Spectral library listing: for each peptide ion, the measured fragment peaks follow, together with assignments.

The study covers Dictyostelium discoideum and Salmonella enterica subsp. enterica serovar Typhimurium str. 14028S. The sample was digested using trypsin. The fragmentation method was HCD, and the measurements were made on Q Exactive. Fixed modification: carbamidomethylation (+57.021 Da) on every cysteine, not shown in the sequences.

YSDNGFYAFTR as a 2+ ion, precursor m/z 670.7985
101.071	1	?
110.071	4	?
119.049	5	?
120.081	10	immonium F
129.102	10	?
130.085	3	?
136.075	100	immonium Y
136.083	2	?
143.118	3	?
147.112	5	?
159.091	1	?
159.112	7	?
175.086	4	?
175.118	13	y1
178.053	1	?
178.085	8	?
183.112	1	?
185.164	3	?
187.107	4	?
187.143	2	?
197.127	2	?
199.179	11	?
201.122	3	?
207.112	3	internal-YA-CO
210.024	5	?
213.159	3	?
215.138	3	?
223.107	22	a2
227.173	5	?
228.134	2	?
230.076	4	internal-DN
233.090	3	b2-H2O
235.107	3	internal-YA
244.164	7	?
251.101	11	b2
254.149	2	?
276.164	6	y2
287.099	2	internal-DNG
317.106	2	internal-SDN
319.137	4	internal-NGF
348.116	3	b3-H2O
360.028	2	?
423.233	10	y3
435.146	2	?
463.144	1	b4-NH3
494.271	18	y4
520.164	4	b5-NH3
617.283	2	?
657.333	32	y5
685.385	2	?
804.398	12	y6
861.419	23	y7
879.453	2	?
958.428	2	y8-NH3
975.464	17	y8
976.454	5	?
996.573	2	?
1073.459	6	y9-NH3
1090.485	18	y9
1113.530	1	?
1160.503	6	y10-NH3
1161.482	3	?
1177.523	14	y10
1188.493	2	?
ID confidence: almost certain

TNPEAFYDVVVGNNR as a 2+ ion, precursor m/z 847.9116
102.055	18	immonium E
120.081	38	immonium F
129.102	51	?
130.086	13	?
136.075	12	immonium Y
147.112	52	?
152.216	10	?
172.072	13	?
175.119	14	y1
185.165	10	?
186.087	10	?
199.107	49	?
204.135	12	?
213.159	14	?
216.097	40	b2
226.154	11	?
227.102	75	?
227.175	11	?
229.117	13	?
235.107	75	?
244.165	70	?
245.075	10	?
249.121	11	?
263.102	52	?
272.085	12	?
298.139	92	internal-PEA
393.143	12	?
431.259	18	?
441.194	17	?
443.149	44	?
445.205	14	internal-PEAF
460.225	61	y4
486.160	10	?
491.210	10	?
495.146	35	?
496.205	18	b5-NH3
507.170	32	?
512.171	61	?
559.290	39	y5
608.229	10	?
620.258	13	?
625.255	39	?
658.364	61	y6
660.292	12	b6
723.290	12	?
730.278	10	?
740.362	17	y13(2+)
757.422	38	y7
838.404	26	?
839.382	45	prec-NH3(2+)
872.451	73	y8
951.463	34	?
952.478	76	?
974.452	46	?
1035.522	100	y9
1050.534	20	?
1051.530	37	?
1073.514	32	?
1164.593	14	y10-H2O
1182.594	97	y10
1183.574	33	?
1253.628	78	y11
1308.671	12	?
1479.689	42	?
ID confidence: almost certain